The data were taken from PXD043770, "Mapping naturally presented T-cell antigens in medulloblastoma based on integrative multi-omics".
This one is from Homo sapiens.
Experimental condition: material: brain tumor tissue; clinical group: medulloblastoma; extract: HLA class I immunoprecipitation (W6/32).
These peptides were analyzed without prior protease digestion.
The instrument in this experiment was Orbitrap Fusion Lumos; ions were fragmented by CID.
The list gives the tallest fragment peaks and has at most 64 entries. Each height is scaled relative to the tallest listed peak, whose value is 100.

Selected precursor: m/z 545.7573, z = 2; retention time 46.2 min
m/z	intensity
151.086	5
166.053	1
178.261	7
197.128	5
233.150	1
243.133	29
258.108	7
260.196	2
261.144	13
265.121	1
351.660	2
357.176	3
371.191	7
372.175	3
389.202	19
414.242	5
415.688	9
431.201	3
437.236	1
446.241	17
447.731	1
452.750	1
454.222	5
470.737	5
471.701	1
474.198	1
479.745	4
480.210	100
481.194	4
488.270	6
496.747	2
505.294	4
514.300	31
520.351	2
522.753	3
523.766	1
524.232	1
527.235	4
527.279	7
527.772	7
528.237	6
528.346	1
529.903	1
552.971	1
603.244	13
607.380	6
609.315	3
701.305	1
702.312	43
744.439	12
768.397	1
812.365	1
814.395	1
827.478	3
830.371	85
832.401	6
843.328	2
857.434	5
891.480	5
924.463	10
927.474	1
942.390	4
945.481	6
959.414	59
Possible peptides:
  M(ox)PTQEVQEL (prob. 98%)
Mods: oxidation on M1; Theoretical neutral mass: 1089.5012 Da; Error: -1.1 ppm; Share of listed intensity explained: 48%; Bond coverage: 5 of 8; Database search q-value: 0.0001; Neutral mass: 1089.500 Da; Order not shown by the fragments: M1-Q4
Annotated peaks: b7+ = 830.371; b8+ = 959.414; b6+ = 702.312; y2-H2O+ = 243.133; y3+ = 389.202; b5+ = 603.244; y2+ = 261.144; y3-H2O+ = 371.191; internal QE = 258.108; y4+ = 488.270; b8-NH3+ = 942.390; y3-NH3+ = 372.175; internal QEV = 357.176; b4+ = 474.198; b7-H2O+ = 812.365
Probably mixed in: SLM(ox)HSFILK (2+), giving y2+ = 260.196; y4+ = 520.351; y5+ = 607.380; y6+ = 744.439; b7+ = 832.401; y7+ = 891.480; b8+ = 945.481